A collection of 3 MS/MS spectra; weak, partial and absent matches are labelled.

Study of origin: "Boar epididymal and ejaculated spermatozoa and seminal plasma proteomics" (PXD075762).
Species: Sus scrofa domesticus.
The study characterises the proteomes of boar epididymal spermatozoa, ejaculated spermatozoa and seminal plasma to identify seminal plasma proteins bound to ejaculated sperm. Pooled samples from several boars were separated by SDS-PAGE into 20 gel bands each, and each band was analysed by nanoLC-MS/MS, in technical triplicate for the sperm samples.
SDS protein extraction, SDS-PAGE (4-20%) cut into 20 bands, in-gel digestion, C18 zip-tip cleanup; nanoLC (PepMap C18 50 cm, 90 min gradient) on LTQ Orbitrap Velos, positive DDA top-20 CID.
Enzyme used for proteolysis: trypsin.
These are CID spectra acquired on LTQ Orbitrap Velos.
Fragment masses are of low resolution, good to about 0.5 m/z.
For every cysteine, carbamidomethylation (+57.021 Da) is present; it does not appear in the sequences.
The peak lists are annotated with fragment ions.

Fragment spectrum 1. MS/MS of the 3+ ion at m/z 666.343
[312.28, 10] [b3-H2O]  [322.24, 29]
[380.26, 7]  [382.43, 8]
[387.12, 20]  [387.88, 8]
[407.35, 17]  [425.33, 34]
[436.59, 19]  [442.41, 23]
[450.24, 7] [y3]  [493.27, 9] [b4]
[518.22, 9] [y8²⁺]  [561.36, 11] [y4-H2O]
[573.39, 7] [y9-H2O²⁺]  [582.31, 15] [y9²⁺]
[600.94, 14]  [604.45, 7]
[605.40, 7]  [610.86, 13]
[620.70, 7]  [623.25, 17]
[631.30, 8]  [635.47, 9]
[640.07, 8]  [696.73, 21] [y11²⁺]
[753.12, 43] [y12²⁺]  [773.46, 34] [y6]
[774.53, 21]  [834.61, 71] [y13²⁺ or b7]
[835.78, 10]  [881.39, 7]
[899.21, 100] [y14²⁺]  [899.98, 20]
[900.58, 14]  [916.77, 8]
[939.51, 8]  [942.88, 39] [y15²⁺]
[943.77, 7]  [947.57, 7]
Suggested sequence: LSEYLDIQYVPPEM(+15.99)RK (very high)
Stretches of unproven order: E3-Y4, D6-I7, Y9-V10, P11-E13, M14-K16

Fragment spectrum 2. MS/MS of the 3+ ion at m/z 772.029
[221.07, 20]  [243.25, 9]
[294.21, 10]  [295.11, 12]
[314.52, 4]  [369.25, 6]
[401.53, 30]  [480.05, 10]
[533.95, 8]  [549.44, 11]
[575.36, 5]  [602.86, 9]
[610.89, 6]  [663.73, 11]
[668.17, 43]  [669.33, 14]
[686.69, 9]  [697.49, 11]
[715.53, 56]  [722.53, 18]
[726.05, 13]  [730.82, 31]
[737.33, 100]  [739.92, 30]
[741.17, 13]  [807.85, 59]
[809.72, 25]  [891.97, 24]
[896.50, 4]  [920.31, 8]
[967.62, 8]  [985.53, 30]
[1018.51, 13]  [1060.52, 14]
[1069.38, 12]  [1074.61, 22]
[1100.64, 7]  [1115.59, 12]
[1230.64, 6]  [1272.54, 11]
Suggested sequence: not identified

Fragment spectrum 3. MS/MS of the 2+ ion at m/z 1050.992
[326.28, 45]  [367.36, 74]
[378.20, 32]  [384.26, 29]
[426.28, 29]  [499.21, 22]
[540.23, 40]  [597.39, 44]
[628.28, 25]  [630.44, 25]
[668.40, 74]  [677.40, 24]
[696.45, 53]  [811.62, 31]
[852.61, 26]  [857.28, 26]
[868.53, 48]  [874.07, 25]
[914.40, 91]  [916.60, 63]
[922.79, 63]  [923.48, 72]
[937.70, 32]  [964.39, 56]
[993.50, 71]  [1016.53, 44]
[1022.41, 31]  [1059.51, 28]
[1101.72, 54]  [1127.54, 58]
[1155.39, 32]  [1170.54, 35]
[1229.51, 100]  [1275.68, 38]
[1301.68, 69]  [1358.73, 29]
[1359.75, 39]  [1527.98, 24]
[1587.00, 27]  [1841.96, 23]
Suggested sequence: no confident match